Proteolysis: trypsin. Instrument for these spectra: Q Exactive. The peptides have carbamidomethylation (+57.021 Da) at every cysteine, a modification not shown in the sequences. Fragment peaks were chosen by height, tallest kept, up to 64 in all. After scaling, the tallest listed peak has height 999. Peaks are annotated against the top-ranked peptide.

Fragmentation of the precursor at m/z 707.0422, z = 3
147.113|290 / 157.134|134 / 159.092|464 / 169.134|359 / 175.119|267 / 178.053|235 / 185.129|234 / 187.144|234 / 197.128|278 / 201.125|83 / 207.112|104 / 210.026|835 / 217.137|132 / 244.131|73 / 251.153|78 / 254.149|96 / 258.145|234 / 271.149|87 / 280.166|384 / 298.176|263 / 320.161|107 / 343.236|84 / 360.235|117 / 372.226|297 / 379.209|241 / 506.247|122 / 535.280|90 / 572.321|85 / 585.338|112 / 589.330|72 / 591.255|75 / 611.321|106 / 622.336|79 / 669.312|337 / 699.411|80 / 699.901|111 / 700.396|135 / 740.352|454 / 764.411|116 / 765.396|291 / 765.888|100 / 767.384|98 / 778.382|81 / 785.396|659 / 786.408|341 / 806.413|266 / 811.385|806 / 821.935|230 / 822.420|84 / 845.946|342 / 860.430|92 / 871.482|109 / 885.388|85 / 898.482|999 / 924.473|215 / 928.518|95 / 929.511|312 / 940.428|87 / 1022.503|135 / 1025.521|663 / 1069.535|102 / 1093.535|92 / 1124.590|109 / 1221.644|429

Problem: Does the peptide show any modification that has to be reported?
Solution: No, none.

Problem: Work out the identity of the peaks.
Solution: 147.113 (y_1) | 506.247 (y_4) | 669.312 (y_5) | 740.352 (y_6) | 811.385 (y_7) | 924.473 (y_8) | 1025.521 (y_9) | 1124.590 (y_10) | 1221.644 (y_11) | 611.321 (y_11++) | 251.153 (b_2) | 379.209 (b_3) | 622.336 (b_6) | 785.396 (b_7) | 898.482 (b_8) | 767.384 (b_7-H2O) | 589.330 (b_11-H2O++) | 244.131 (internal VSG) | 280.166 (internal PVT-H2O) | 298.176 (internal PVT)

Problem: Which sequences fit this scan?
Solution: LHQVSGYLPVTLAAYEETK
Chance of being right: 0.90
Lower-ranked matches: LHQVSGYLPVTIAAYEETK (confidence 0.10)
These differ only by I and L, which have the same mass.

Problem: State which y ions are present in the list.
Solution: y1, y4, y5, y6, y7, y8, y9, y10 and y11.

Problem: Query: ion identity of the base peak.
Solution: The signal at m/z 898.482 is annotated b_8: the first 8 residues (LHQVSGYL), charge 1+.